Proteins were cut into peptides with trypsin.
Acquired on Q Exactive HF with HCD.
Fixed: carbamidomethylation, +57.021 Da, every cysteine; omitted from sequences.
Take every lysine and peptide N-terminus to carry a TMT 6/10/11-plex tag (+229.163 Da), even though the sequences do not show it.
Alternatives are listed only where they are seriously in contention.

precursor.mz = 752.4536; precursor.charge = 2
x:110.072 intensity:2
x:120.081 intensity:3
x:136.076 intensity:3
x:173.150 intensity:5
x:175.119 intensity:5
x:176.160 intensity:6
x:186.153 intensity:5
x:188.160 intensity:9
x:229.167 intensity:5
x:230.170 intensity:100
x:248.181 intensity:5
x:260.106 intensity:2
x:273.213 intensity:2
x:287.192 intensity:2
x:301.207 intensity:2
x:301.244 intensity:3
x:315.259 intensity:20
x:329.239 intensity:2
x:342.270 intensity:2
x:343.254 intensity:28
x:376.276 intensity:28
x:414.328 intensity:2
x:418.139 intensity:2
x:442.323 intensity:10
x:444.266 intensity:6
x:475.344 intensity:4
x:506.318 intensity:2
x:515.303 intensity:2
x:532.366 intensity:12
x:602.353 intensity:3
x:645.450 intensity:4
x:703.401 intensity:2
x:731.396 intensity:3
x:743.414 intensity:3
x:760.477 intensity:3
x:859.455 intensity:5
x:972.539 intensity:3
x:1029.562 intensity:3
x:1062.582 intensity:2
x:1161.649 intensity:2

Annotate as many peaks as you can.
y1 +K 376.276; y2 +V 475.344; y3 +G 532.366; y4 +L 645.450; y7 +CEQ 1062.582; y8 +V 1161.649; b1 +I 343.254; b2 +V 442.323; b3 +C 602.353; b4 +E 731.396; b5 +Q 859.455; b6 +L 972.539; b7 +G 1029.562; a1 315.259; a2 414.328; a4 703.401; internal-VC 260.106; internal-CEQ 418.139; cleaved tag 230.170

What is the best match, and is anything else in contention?
  IVCEQLGVK: almost certain

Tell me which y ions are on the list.
y1, y2, y3, y4, y7 and y8.